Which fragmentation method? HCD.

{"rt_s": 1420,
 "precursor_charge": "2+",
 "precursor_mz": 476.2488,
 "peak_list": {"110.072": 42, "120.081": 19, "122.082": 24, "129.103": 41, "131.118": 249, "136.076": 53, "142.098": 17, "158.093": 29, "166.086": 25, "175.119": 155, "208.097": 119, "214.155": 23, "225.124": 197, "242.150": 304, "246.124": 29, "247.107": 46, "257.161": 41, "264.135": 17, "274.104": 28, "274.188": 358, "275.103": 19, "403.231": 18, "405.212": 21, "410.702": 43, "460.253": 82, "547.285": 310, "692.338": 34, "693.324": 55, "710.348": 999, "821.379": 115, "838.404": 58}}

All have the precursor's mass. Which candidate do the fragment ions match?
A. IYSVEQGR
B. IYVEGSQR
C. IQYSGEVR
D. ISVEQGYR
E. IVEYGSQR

Final answer: C, IQYSGEVR. Matched b and y ions by option: 2 for A, 2 for B, 9 for C, 2 for D and 2 for E.

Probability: 99%
Assignments: {"y1+": 175.12, "y2+": 274.19, "y3+": 403.23, "y4+": 460.25, "y5+": 547.29, "y6+": 710.35, "y7+": 838.40, "b2+": 242.15, "b3+": 405.21, "y1-NH3+": 158.09, "y2-NH3+": 257.16, "y6-H2O+": 692.34, "y6-NH3+": 693.32, "y7-NH3+": 821.38, "y7-H2O++": 410.70, "b2-NH3+": 225.12, "a2+": 214.16, "int SGE": 274.10, "immonium Y": 136.08}